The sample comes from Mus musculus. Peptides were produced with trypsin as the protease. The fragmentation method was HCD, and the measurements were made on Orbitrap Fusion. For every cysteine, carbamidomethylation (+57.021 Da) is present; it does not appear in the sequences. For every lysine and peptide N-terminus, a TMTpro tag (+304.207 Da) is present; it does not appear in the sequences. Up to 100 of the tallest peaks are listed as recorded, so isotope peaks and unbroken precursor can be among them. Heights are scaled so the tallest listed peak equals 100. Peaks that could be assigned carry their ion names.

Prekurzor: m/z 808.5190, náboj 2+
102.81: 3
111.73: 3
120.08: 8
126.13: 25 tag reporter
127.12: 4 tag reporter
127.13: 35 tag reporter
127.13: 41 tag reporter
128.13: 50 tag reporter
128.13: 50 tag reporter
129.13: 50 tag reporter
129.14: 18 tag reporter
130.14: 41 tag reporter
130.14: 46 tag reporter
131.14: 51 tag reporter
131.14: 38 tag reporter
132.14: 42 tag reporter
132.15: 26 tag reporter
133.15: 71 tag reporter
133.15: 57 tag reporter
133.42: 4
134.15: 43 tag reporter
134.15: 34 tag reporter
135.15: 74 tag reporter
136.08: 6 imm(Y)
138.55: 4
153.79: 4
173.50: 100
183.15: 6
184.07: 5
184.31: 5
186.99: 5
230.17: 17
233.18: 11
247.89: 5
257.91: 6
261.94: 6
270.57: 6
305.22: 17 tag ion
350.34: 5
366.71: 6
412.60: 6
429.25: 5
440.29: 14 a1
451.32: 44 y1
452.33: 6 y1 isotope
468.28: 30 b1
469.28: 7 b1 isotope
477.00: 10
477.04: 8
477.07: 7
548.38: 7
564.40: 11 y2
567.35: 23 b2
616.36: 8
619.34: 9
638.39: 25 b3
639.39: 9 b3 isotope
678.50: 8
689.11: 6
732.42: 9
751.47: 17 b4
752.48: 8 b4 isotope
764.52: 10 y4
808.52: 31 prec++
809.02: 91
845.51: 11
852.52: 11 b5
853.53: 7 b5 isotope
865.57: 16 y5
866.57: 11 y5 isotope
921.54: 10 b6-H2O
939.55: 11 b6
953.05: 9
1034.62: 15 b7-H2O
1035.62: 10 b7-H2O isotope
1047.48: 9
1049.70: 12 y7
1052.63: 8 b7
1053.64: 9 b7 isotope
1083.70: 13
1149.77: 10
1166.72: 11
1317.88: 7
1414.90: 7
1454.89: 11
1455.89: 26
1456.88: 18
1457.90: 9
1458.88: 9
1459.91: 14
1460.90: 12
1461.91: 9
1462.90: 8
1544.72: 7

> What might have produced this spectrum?
1. YVALTSLLK	99%

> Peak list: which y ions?
y1, y2, y4, y5 and y7.